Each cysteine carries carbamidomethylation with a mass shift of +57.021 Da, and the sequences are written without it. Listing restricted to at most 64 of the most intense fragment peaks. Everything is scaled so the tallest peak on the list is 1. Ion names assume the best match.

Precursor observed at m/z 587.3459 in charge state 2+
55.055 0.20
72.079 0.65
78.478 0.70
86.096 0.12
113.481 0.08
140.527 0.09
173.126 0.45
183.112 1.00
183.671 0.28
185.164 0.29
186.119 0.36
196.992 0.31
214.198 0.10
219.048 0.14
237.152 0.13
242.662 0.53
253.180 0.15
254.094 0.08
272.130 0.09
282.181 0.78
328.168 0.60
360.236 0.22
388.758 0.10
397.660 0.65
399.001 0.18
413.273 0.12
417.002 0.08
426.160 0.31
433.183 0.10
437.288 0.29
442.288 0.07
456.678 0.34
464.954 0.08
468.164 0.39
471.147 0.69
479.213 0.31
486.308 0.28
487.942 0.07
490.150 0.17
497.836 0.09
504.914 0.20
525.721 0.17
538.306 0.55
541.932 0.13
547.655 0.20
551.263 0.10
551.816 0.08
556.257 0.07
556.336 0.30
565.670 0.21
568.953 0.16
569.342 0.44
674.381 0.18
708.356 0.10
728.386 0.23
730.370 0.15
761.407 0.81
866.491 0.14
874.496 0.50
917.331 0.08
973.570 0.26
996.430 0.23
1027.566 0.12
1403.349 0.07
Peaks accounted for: V immonium 72.079 | L/I immonium 86.096 | a2 173.126 | b2-H2O 183.112 | b3-H2O 282.181 | b4 413.273 | y4 486.308 | y6 674.381 | y7 761.407 | y8 874.496 | y9 973.570 | b10 1027.566
Best hit: VTVISTSPNKK
Estimated confidence: secure, 99%
Modifications: none; Calculated monoisotopic mass: 1172.6765 Da; Precursor mass error: +0.6 ppm; Matched intensity: 31%; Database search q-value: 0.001; Order not shown by the fragments: V1-T2, T6-S7, P8-K10

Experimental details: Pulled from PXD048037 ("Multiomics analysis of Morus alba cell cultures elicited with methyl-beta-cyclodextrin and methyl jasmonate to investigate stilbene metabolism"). Sampled organism(s): Morus alba. Conditions of this sample: material: suspension culture cells; extract: total protein, phenol extraction, tryptic digest. Digestion of the proteins employed trypsin. Instrument and fragmentation method: 6550 iFunnel Q-TOF LC/MS, CID.